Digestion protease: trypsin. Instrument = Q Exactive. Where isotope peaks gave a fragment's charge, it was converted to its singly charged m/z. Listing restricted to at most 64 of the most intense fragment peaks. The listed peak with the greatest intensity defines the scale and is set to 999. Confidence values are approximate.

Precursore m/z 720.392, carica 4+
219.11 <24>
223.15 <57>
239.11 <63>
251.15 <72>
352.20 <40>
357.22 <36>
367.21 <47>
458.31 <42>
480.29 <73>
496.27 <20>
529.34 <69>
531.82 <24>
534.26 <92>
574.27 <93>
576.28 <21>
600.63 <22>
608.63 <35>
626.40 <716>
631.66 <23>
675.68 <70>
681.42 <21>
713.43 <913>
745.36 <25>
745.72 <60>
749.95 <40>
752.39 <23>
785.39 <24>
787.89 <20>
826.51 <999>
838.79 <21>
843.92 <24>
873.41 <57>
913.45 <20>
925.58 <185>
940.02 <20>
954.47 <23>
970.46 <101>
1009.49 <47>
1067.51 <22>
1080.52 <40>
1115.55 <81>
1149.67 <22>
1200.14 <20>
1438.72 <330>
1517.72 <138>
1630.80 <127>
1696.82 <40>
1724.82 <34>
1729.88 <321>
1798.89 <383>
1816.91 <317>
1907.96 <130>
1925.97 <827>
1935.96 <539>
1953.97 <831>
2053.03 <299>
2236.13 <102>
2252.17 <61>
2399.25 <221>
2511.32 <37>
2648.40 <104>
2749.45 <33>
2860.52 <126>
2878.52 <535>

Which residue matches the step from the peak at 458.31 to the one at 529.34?
Between the peaks lies a gap of 71.03, matching alanine (A), for which the residue mass is 71.04.

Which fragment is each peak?
458.31 [y4], 529.34 [y5 +A], 626.40 [y6 +P], 713.43 [y7 +S], 357.22 [y7++], 826.51 [y8 +I], 925.58 [y9 +V], 531.82 [y10++ +H], 1149.67 [y11 +S], 681.42 [y13++ +IV], 749.95 [y14++ +H], 940.02 [y17++ +DQH], 2252.17 [y21], 2399.25 [y22 +F], 1200.14 [y22++], 367.21 [b3 +KTH], 480.29 [b4 +I], 1115.55 [b10], 1517.72 [b13 +QHH], 1630.80 [b14 +I], 1729.88 [b15 +V], 1816.91 [b16 +S], 1953.97 [b17 +H], 2053.03 [b18 +V], 1798.89 [b16-H2O], 1935.96 [b17-H2O], 2236.13 [b20-NH3], 1925.97 [a17], 223.15 [int HI-CO], 239.11 [int TH], 251.15 [int HI], 352.20 [int THI]

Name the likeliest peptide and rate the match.
KTHIFTGNTDQHHIVSHVISPAVIAR, 0.99

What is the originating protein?
Uncharacterized protein (NEMVEDRAFT_v1g247592, A7SV43), residues 910 to 935.